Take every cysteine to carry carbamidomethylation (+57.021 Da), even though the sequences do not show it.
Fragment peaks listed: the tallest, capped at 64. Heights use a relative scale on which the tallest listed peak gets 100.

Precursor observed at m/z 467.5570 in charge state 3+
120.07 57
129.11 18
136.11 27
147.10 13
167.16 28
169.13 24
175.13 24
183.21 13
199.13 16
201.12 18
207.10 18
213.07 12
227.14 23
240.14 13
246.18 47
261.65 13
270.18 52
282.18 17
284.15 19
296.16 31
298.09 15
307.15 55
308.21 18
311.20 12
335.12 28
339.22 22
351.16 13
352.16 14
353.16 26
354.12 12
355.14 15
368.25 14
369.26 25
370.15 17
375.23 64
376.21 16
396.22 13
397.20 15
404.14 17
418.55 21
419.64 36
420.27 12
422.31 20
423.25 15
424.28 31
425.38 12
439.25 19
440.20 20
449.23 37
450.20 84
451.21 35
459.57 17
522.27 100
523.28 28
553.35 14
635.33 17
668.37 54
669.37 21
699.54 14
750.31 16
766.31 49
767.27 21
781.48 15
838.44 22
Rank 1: RLT(+79.97)AEDLFEAR
Probability: 99%
Bond coverage: 6 of 10
Organism: Homo sapiens
Matched peaks:
120.07	imm F
129.11	a1
175.13	y1
246.18	y2
261.65	b4^2+ or y4^2+
270.18	b2
375.23	y3
376.21	y3 isotope
424.28	b4-98
425.38	b4-98 isotope
440.20	y7^2+ or b7^2+
522.27	y4 or b4
553.35	b5-98
635.33	y5
668.37	b6-98
669.37	b6-98 isotope
750.31	y6
766.31	b6
767.27	b6 isotope

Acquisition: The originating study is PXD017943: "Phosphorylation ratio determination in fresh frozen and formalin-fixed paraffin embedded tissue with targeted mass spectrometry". The sample originates from Homo sapiens. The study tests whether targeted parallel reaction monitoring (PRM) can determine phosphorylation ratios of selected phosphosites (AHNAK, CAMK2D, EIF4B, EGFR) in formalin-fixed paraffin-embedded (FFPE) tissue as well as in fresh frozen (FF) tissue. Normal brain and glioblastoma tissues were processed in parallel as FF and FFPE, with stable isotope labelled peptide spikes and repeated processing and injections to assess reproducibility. The sample: material: fresh frozen brain tissue; clinical group: normal brain. The instrument used was Orbitrap Fusion Lumos. Fragment m/z values are accurate only to about 0.5.